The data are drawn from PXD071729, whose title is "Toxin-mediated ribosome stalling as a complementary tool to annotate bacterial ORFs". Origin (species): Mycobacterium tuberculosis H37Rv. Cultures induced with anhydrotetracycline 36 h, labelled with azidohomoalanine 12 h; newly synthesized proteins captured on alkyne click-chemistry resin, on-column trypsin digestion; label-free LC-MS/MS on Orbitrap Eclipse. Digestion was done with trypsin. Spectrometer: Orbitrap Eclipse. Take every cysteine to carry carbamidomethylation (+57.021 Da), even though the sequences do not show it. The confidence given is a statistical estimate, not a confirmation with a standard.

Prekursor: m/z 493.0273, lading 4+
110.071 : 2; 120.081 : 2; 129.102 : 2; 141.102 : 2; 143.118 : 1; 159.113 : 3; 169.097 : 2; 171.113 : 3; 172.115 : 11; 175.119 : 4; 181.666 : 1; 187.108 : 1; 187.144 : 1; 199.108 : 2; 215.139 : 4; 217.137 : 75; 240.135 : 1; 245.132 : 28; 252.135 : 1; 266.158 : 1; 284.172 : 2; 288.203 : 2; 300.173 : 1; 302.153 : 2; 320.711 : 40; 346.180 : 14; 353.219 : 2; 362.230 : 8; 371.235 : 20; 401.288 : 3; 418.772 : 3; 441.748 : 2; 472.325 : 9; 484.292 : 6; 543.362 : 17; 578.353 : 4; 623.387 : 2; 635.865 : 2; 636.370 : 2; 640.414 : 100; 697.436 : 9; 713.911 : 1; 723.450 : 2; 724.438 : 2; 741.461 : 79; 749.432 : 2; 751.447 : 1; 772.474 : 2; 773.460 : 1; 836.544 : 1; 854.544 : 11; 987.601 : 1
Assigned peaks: 110.071 -> H immonium; 129.102 -> y1-H2O; 284.172 -> y2; 578.353 -> y10++; 635.865 -> y11++; 636.370 -> y11++ 13C; 713.911 -> y13++; 749.432 -> y14++; 987.601 -> y8
Plausible peptides:
#1 GDISVAGVDPAHLQLVLHK: 0.90
Molecular formula: C88H145N25O26
Theoretical neutral mass: 1968.0793 Da
Precursor mass error: +0.4 ppm
Matched intensity: 3%
Bonds covered: 6 of 18
Neutral mass: 1968.080 Da
Order not fixed by the main ion series: G1-V5, G7-V8, P10-A11, H12-L17, H18-K19
Likely co-fragmented peptide: MITPAALLR/2 at m/z 493.30, with 175.119 -> y1; 245.132 -> b2; 288.203 -> y2; 346.180 -> b3; 401.288 -> y3; 472.325 -> y4; 543.362 -> y5; 640.414 -> y6; 741.461 -> y7; 854.544 -> y8